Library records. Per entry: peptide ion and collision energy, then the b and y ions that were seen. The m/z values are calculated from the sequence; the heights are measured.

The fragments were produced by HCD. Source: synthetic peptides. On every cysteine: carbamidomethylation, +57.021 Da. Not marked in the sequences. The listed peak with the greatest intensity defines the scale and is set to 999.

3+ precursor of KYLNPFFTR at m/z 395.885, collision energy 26
175.119; 69 [y1] / 212.121; 24 [y3^2+]
260.150; 10 [b4^2+] / 276.167; 107 [y2]
285.655; 2 [y4^2+] / 292.166; 17 [b2]
308.676; 10 [b5^2+] / 334.182; 179 [y5^2+]
382.211; 2 [b6^2+] / 391.203; 11 [y6^2+]
405.250; 49 [b3] / 423.235; 999 [y3]
519.293; 313 [b4] / 570.303; 188 [y4]
616.345; 113 [b5] / 667.356; 37 [y5]
763.414; 13 [b6] / 781.399; 2 [y6]

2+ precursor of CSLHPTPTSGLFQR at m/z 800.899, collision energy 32
175.119; 56 [y1] / 248.070; 74 [b2]
303.178; 9 [y2] / 361.154; 98 [b3]
450.246; 12 [y3] / 453.246; 21 [y8^2+]
498.213; 316 [b4] / 503.769; 4 [y9^2+]
552.296; 18 [y10^2+] / 563.330; 6 [y4]
595.266; 15 [b5] / 620.352; 17 [y5]
620.825; 97 [y11^2+] / 677.367; 7 [y12^2+]
696.313; 30 [b6] / 707.383; 24 [y6]
720.883; 7 [y13^2+] / 808.431; 14 [y7]
894.414; 3 [b8] / 905.484; 192 [y8]
1006.532; 69 [y9] / 1038.467; 8 [b10]
1103.584; 999 [y10] / 1151.551; 12 [b11]
1240.643; 39 [y11] / 1298.620; 6 [b12]
1353.727; 7 [y12]

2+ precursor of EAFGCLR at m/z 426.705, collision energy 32
175.119; 166 [y1] / 201.087; 55 [b2]
253.131; 3 [y4^2+] / 288.203; 123 [y2]
326.665; 73 [y5^2+] / 448.234; 198 [y3]
505.255; 999 [y4] / 652.324; 438 [y5]
723.361; 52 [y6]

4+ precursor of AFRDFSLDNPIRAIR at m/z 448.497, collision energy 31
175.119; 119 [y1] / 188.111; 3 [b3^2+]
219.113; 13 [b2] / 242.498; 16 [y6^3+]
245.624; 26 [b4^2+] / 258.174; 8 [y4^2+]
288.203; 9 [y2] / 314.716; 14 [y5^2+]
319.158; 10 [b5^2+] / 356.549; 6 [y9^3+]
359.240; 30 [y3] / 362.674; 26 [b6^2+]
363.243; 255 [y6^2+] / 375.214; 22 [b3]
420.264; 868 [y7^2+] / 476.730; 2 [b8^2+]
477.778; 999 [y8^2+] / 490.241; 139 [b4]
515.341; 4 [y4] / 524.958; 171 [y13^3+]
534.320; 498 [y9^2+] / 573.981; 317 [y14^3+]
577.836; 288 [y10^2+] / 628.425; 2 [y5]
637.309; 80 [b5] / 651.370; 21 [y11^2+]
708.883; 14 [y12^2+] / 724.341; 171 [b6]
725.478; 4 [y6] / 837.425; 9 [b7]
952.452; 10 [b8]